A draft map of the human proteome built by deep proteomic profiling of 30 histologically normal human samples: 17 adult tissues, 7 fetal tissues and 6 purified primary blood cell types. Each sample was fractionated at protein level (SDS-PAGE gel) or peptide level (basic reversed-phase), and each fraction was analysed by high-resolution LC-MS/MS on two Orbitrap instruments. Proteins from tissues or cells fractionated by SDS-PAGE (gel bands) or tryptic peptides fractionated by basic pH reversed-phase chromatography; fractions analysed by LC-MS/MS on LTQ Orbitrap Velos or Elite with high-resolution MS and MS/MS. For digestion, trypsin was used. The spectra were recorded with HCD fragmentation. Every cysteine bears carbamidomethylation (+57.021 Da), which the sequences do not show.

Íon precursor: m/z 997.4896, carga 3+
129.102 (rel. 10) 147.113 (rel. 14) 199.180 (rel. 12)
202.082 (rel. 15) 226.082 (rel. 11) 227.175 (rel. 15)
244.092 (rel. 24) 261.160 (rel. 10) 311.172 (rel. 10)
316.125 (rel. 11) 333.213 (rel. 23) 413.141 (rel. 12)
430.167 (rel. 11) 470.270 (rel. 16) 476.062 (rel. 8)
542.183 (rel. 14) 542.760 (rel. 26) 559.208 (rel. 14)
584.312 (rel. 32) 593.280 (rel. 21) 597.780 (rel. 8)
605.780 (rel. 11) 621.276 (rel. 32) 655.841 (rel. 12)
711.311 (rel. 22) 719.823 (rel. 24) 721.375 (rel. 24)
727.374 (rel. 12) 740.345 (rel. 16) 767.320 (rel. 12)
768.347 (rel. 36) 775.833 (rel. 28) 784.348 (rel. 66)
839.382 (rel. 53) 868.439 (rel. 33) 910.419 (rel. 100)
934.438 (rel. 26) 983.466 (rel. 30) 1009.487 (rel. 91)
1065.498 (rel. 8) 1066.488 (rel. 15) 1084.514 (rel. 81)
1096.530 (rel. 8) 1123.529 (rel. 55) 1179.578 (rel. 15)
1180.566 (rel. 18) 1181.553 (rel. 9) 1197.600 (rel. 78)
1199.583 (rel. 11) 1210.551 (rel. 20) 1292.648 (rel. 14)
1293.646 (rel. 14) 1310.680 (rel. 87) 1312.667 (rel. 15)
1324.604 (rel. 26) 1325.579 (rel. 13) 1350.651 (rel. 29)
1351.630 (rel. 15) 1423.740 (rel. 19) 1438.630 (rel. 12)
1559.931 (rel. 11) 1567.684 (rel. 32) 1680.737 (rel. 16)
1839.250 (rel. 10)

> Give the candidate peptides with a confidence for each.
[Gln->pyro-Glu]-QFAGPHFAAVNSNNEIIITDFHNHSVK (0.99)

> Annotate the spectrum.
129.10 y(1)-H2O+; 147.11 y(1)+; 199.18 int. II-CO; 202.08 int. NS; 226.08 int. NE-H2O; 227.18 int. II; 244.09 int. NE; 316.13 int. NSN; 333.21 y(3)+; 430.17 int. NSNN; 470.27 y(4)+; 542.76 y(9)++; 584.31 y(5)+; 593.28 a(6)+; 605.78 b(12)++; 621.28 b(6)+; 655.84 y(11)++; 711.31 b(14)-NH3++; 719.82 b(14)++; 721.38 y(6)+; 740.35 a(7)+; 768.35 b(7)+; 775.83 b(15)-NH3++; 784.35 b(15)++; 839.38 b(8)+; 868.44 y(7)+; 910.42 b(9)+; 983.47 y(8)+; 1009.49 b(10)+; 1084.51 y(9)+; 1123.53 b(11)+; 1179.58 y(10)-H2O+; 1180.57 y(10)-NH3+; 1197.60 y(10)+; 1210.55 b(12)+; 1293.65 y(11)-NH3+; 1310.68 y(11)+; 1324.60 b(13)+; 1567.68 b(15)+

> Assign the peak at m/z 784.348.
What appears at m/z 784.348 is b(15)++, namely the first 15 residues (QFAGPHFAAVNSNNE), charge 2+.

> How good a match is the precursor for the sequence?
The expected m/z is 997.4896, making the error 0.0 ppm.